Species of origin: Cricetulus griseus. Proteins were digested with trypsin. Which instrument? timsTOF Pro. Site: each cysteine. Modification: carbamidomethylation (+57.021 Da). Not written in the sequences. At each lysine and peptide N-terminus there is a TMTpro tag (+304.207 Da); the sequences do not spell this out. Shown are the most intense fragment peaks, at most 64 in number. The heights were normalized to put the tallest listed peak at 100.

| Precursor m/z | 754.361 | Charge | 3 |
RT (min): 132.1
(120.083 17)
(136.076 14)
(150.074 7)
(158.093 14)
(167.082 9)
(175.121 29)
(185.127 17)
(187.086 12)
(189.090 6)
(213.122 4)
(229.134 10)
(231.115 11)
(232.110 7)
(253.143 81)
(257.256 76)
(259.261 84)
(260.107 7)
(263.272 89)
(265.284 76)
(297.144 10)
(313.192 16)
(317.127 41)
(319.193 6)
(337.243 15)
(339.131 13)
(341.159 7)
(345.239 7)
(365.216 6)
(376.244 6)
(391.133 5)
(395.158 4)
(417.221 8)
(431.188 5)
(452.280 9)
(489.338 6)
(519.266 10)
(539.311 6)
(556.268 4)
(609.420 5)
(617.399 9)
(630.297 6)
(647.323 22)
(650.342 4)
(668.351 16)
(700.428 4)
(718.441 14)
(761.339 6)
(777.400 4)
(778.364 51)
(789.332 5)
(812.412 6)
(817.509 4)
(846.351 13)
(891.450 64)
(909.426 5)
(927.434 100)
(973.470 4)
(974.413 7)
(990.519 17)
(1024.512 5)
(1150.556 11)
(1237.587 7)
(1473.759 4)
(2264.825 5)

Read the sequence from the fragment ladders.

With a charge of 3+, the precursor at m/z 754.361 amounts to 2260.061 Da as a neutral molecule.

Reading from the C-terminal end, the y series starts at water plus a proton (19.018):
y1 175.121: +156.103 = R
y? 519.266: +344.145 = a stretch that the mass alone does not identify
y? 647.323: +128.057 = Q
y? 778.364: +131.041 = M
y? 891.450: +113.086 = L/I
y? 990.519: +99.069 = V
y? 1150.556: +160.037 = C(+57.02)
y? 1237.587: +87.031 = S
What is left from the last y ion to MH+: 1023.48 = a stretch that the mass alone does not identify

b series, N-terminal residue first, counted from a proton (1.007):
b1 452.280: +451.273 = F with the terminal +304.21
b2 539.311: +87.031 = S
b3 668.351: +129.040 = E
b5 812.412: +144.061 = a gap consistent with G + S
b6 927.434: +115.022 = D

Between the cleavages of b 927.434 and y 1237.587, by the precursor mass: 97.05 = P

These singly charged ions give only part of the sequence: FSE[gap 144.061]DPSCVLMQ[gap 344.145]R. Leu and Ile weigh the same, so both are written L.

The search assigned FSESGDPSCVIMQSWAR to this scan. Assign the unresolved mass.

- SG: calculated 144.053, observed 144.061
- SWA: calculated 344.148, observed 344.145
Whole peptide: calculated 2260.058 Da, measured 2260.061.

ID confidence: firm, 99%
Fragment assignments: 927.434 b_6 | 891.450 y_7 | 778.364 y_6 | 175.121 y_1 | 647.323 y_5 | 990.519 y_8 | 120.083 immonium F | 668.351 b_3 | 158.093 y_1-17 | 1150.556 y_9 | 519.266 y_4 | 229.134 y_2-17 | 452.280 b_1 | 1237.587 y_10 | 812.412 b_5 | 539.311 b_2 | 761.339 y_6-17 | 630.297 y_5-17 | 909.426 b_6-18 | 650.342 b_3-18